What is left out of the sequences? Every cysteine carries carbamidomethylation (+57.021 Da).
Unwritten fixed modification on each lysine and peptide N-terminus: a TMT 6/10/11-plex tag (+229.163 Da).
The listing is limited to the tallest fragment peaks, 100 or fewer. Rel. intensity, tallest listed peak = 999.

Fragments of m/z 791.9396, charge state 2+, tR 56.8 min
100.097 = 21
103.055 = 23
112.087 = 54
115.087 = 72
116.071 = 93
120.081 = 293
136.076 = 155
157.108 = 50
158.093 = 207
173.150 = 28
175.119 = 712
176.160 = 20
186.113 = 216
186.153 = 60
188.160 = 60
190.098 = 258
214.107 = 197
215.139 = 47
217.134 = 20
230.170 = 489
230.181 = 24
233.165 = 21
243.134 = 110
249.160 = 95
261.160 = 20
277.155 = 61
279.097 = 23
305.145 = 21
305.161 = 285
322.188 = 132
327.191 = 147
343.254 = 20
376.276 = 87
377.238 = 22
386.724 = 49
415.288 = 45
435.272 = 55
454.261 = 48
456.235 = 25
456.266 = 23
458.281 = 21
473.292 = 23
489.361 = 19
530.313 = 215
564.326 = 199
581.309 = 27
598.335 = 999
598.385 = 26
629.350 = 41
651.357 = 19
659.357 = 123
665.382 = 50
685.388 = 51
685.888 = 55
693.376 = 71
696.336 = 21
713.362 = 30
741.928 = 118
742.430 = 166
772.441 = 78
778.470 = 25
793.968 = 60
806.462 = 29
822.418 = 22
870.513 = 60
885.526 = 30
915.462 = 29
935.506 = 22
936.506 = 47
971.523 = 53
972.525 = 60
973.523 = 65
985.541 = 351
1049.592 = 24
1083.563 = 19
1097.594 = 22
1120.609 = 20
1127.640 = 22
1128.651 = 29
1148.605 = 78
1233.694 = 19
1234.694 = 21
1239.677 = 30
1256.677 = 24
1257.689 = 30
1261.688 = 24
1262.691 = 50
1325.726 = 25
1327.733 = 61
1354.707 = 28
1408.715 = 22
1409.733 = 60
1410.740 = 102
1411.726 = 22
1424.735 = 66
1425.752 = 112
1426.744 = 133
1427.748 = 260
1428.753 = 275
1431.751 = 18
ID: no reliable match
Observed mass: 1581.865 Da

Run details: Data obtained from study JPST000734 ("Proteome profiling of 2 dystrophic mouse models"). The sample comes from Mus musculus. Recorded for this sample: strain: C57BL/6 background; material: tibialis anterior muscle; health: mixed: healthy and Duchenne muscular dystrophy models; multiplexed genotypes: wild type, mdx, mdx52 (3 mice each); fraction: IEF fraction 25. Proteolytic enzyme: trypsin. Peptides were fragmented with HCD and the spectra were recorded on Q Exactive.